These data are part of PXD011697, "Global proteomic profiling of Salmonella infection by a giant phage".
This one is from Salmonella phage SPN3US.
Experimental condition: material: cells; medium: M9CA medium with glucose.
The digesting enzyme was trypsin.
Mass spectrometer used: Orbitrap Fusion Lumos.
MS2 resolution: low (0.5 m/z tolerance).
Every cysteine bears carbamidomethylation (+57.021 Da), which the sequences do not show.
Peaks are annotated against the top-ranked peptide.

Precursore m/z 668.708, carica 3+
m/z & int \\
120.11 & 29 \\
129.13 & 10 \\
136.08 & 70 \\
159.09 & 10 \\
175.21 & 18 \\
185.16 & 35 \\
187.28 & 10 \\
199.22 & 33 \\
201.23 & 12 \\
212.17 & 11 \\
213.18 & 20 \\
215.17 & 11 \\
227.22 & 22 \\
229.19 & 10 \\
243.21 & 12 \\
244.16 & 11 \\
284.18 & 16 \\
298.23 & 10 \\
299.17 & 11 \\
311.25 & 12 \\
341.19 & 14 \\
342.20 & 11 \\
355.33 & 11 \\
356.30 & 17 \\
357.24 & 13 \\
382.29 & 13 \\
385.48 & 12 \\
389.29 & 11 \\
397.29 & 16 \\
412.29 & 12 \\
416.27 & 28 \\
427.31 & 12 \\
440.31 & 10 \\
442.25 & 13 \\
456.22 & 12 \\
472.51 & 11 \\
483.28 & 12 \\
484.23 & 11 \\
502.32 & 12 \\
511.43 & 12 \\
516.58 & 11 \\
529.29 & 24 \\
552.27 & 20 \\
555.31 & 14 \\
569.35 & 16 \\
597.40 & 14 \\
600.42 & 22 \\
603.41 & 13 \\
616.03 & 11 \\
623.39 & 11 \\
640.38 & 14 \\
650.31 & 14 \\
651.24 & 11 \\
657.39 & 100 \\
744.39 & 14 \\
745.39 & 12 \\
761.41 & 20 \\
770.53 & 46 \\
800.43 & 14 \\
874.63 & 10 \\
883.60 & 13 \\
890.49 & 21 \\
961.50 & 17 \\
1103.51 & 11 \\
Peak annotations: 175.21 [y1]; 416.27 [y4]; 529.29 [y5]; 600.42 [y6]; 657.39 [y7]; 770.53 [y8]; 883.60 [y9]; 213.18 [b2]; 284.18 [b3]; 341.19 [b4]; 442.25 [b5]; 800.43 [b9]; 640.38 [y7-NH3]; 1103.51 [b12-H2O]; 552.27 [b12-H2O^2]; 185.16 [a2]; 136.08 [Y immonium]
Top candidate: VIAGTGSDVYSAIIGAIGALR (confidence 99%)
Modified residues: none; Molecular formula: C89H150N24O28; Monoisotopic mass: 2003.1051 Da; Explained intensity: 43%; Backbone bonds with an ion: 12 of 20; Neutral mass: 2003.102 Da; Residues the ladder does not order: V1-I2, G6-V9, Y10-A12, G18-L20